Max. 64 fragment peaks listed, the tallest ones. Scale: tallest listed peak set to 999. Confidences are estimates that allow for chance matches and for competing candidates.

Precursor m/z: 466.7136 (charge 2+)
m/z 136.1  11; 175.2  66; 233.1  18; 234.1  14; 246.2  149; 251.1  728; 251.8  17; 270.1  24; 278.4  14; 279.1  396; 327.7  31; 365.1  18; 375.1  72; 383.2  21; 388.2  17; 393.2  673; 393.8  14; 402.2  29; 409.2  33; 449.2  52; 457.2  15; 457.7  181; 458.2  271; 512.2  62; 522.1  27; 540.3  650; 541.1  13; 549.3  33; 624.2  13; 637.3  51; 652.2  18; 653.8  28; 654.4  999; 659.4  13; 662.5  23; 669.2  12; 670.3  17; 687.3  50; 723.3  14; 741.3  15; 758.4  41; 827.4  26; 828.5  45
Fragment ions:
y5: 654.4
a2: 251.1
y3 or b3: 393.2
y4: 540.3
b2: 279.1
p-H2O(2+): 457.7
y2: 246.2
b3-H2O: 375.1
y1: 175.2
a4: 512.2
y5-NH3: 637.3
b5: 687.3
b6: 758.4
y6(2+): 409.2
y5(2+): 327.7
b4-H2O: 522.1
y4+i: 541.1
Imm-Y: 136.1
Call: DYNFFAR
Match confidence: 99%
Modified residues: none
Chemical formula: C44H57N11O12
Monoisotopic mass: 931.4188 Da
Protein match: Uncharacterized protein (AB1Y20_006577, A0AB34IY60)

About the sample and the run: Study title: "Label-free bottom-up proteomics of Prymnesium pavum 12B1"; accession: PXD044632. The sample is from Prymnesium parvum. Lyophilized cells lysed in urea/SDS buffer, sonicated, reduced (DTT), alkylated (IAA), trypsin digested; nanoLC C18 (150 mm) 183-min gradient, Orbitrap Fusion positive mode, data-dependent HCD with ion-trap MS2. The sample: strain: 12B1; material: lyophilized cell pellet; extract: tryptic peptides (urea/SDS lysate). The protease used was trypsin. How were the spectra acquired? On Orbitrap Fusion, using CID. The fragment scans are low resolution (about ±0.5 m/z).